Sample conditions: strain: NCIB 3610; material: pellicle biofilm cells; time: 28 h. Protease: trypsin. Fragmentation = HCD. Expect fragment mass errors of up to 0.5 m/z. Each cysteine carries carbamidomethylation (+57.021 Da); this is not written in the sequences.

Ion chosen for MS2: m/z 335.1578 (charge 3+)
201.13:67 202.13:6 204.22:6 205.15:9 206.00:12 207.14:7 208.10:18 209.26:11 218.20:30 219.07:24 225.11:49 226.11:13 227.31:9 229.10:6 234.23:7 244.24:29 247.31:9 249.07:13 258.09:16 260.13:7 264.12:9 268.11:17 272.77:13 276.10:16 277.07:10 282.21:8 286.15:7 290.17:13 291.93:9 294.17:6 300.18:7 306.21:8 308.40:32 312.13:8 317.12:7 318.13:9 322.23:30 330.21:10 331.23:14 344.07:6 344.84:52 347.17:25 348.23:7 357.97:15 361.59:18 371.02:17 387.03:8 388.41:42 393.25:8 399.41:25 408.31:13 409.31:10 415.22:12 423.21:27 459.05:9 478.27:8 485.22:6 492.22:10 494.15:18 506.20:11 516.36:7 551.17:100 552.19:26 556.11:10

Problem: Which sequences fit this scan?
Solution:
1. DLSHGFGDR | almost certain

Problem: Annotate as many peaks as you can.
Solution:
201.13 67 a2
202.13 6 ?
204.22 6 ?
205.15 9 ?
206.00 12 ?
207.14 7 ?
208.10 18 ?
209.26 11 ?
218.20 30 b4-H2O(2+)
219.07 24 ?
225.11 49 ?
226.11 13 ?
227.31 9 ?
229.10 6 b2
234.23 7 ?
244.24 29 ?
247.31 9 ?
249.07 13 ?
258.09 16 ?
260.13 7 ?
264.12 9 ?
268.11 17 ?
272.77 13 ?
276.10 16 y5(2+)
277.07 10 ?
282.21 8 ?
286.15 7 ?
290.17 13 y2
291.93 9 ?
294.17 6 ?
300.18 7 ?
306.21 8 ?
308.40 32 ?
312.13 8 ?
317.12 7 ?
318.13 9 ?
322.23 30 ?
330.21 10 ?
331.23 14 ?
344.07 6 ?
344.84 52 y6(2+)
347.17 25 y3
348.23 7 ?
357.97 15 ?
361.59 18 ?
371.02 17 ?
387.03 8 ?
388.41 42 y7(2+)
393.25 8 ?
399.41 25 ?
408.31 13 ?
409.31 10 ?
415.22 12 b8(2+)
423.21 27 ?
459.05 9 ?
478.27 8 ?
485.22 6 ?
492.22 10 ?
494.15 18 y4
506.20 11 ?
516.36 7 ?
551.17 100 y5
552.19 26 y5 13C
556.11 10 ?

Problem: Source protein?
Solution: Uncharacterized ABC transporter ATP-binding protein YfmM (yfmM, O34512), residues 8 to 16.

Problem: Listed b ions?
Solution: b2 and b8.